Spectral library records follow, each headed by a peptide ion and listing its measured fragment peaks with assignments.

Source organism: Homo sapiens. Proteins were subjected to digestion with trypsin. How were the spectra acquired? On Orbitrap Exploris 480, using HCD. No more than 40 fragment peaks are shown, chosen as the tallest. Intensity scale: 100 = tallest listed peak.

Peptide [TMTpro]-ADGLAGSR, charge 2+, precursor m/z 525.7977
110.071 / 20.3
112.087 / 12.1 immonium R-NH3
115.087 / 6.4
116.071 / 7.4
136.062 / 5.0
136.076 / 4.3
158.092 / 21.9 y1-NH3
175.119 / 46.6 y1
195.088 / 8.6
230.170 / 13.8
245.124 / 9.2 y2-NH3
290.161 / 4.2
302.146 / 11.6 y3-NH3
305.215 / 8.2 cleaved tag
319.173 / 5.7 y3
348.257 / 3.8 a1
373.183 / 7.2 y4-NH3
376.252 / 6.1 b1
390.209 / 5.6 y4
404.226 / 4.7
451.320 / 4.5
491.279 / 10.9 b2
542.305 / 4.1 y6-H2O
548.300 / 18.5 b3
560.315 / 100.0 y6
632.268 / 6.7
633.389 / 7.9 a4
661.384 / 16.5 b4
675.342 / 4.4 y7
732.421 / 5.7 b5
789.441 / 3.8 b6
821.422 / 8.0
876.439 / 10.3
877.442 / 15.8
878.444 / 24.5
893.460 / 30.2
894.463 / 48.7
895.468 / 89.3
922.456 / 4.0
923.461 / 4.4
ID confidence: very strong, 99%

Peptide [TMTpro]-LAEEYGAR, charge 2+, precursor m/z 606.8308
110.071 / 42.1
112.051 / 8.0
112.087 / 13.7 immonium R-NH3
115.087 / 10.3
116.071 / 10.8
136.062 / 9.4
136.076 / 26.5 immonium Y
152.057 / 10.8
158.092 / 22.9 y1-NH3
175.119 / 71.3 y1
230.170 / 44.2
234.145 / 8.8
286.151 / 10.9 y3-NH3
305.215 / 30.4 cleaved tag
388.288 / 11.0
406.263 / 7.5
418.298 / 12.9 b1
436.255 / 11.8
449.215 / 8.4 y4-NH3
451.320 / 23.0
466.241 / 29.7 y4
489.336 / 8.6 b2
519.346 / 8.7
551.281 / 15.4
595.283 / 16.7 y5
618.379 / 12.8 b3
638.316 / 8.4
650.387 / 8.8
747.423 / 17.6 b4
851.437 / 22.3
852.441 / 24.3
948.491 / 12.6
949.493 / 17.2 b6-H2O
983.492 / 9.7
1038.503 / 8.2
1039.511 / 10.4
1040.513 / 22.1
1055.531 / 37.1
1056.532 / 55.5
1057.537 / 100.0
ID confidence: very strong, 99%